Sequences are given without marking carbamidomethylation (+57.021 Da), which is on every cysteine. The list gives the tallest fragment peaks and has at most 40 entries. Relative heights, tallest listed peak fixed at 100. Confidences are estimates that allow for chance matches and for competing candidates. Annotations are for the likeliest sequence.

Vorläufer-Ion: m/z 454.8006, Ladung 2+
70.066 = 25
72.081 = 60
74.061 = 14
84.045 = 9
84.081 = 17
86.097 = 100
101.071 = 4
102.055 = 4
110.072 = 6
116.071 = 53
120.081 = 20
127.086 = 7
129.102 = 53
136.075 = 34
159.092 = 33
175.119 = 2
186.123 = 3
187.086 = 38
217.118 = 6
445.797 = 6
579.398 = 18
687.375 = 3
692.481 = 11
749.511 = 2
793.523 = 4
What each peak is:
m/z 70.07: Imm-P
m/z 72.08: Imm-V
m/z 74.06: Imm-T
m/z 86.10: Imm-L/I
m/z 116.07: y1
m/z 217.12: y2
m/z 445.80: parent-H2O(2+)
m/z 579.40: b5
m/z 692.48: b6
m/z 793.52: b7
Sequence: RLPVLLTP (confidence 0.90)
Formula: C43H77N11O10
Monoisotopic mass: 907.5855 Da
Precursor error: +1.3 ppm
Explained intensity: 56%
Bond coverage: 3 of 7
Species: Pseudomonas putida
Observed mass: 907.587 Da

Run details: The sample is from Pseudomonas putida KT2440. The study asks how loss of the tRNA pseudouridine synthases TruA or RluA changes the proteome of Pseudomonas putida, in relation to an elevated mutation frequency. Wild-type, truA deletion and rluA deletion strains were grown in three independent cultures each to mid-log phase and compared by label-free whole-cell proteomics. Sample conditions: strain: PaW85 (KT2440 isogenic); material: whole cells; genotype: truA deletion; medium: M9 glucose + casamino acids; time: mid-log phase. Digestion of the proteins employed trypsin. For these measurements the instrument was LTQ Orbitrap XL.